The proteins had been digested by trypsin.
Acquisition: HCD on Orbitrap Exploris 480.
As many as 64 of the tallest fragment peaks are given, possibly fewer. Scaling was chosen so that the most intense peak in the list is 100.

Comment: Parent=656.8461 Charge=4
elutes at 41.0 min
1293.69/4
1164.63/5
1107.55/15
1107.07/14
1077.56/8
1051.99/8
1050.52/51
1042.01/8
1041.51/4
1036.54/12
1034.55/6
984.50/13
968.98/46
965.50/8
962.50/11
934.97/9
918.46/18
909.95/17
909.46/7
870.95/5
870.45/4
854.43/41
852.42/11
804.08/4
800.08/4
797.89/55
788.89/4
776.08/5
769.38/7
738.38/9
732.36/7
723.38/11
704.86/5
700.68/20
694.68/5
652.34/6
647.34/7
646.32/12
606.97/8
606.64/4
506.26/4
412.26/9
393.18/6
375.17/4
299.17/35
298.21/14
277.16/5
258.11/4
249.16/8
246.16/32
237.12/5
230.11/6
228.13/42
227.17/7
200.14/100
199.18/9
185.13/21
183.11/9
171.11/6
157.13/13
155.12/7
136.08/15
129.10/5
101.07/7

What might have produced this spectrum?
NIALIYTQLGEDEKALEAYKDAR [99%]

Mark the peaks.
mz,ion
246.16,y2 +AR
652.34,y5 +YKD
723.38,y6 +A
852.42,y7 +E
965.50,y8 +L
1036.54,y9 +A
1164.63,y10 +K
1293.69,y11 +E
647.34,y11^2
704.86,y12^2 +D
769.38,y13^2 +E
797.89,y14^2 +G
854.43,y15^2 +L
918.46,y16^2 +Q
968.98,y17^2 +T
646.32,y17^3
1050.52,y18^2 +Y
700.68,y18^3
1107.07,y19^2 +I
738.38,y19^3
776.08,y20^3 +L
228.13,b2 +NI
299.17,b3 +A
412.26,b4 +L
788.89,y14-18^2
909.46,y16-18^2
909.95,y16-17^2
1041.51,y18-18^2
1042.01,y18-17^2
200.14,a2
157.13,internal IA-28
171.11,internal LG
185.13,internal IA
199.18,internal LI-28
227.17,internal LI
230.11,internal TQ
249.16,internal IY-28
277.16,internal IY
298.21,internal IAL
375.17,internal YTQ-18
393.18,internal YTQ
506.26,internal IYTQ
101.07,immonium Q
136.08,immonium Y

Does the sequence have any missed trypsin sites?
2 (after K14 and K20).

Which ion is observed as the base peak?
Ion a2 is the peak at m/z 200.14: the first 2 residues (NI), charge 1+, minus CO.

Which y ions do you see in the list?
y2, y5, y6, y7, y8, y9, y10, y11, y12, y13, y14, y15, y16, y17, y18, y19 and y20.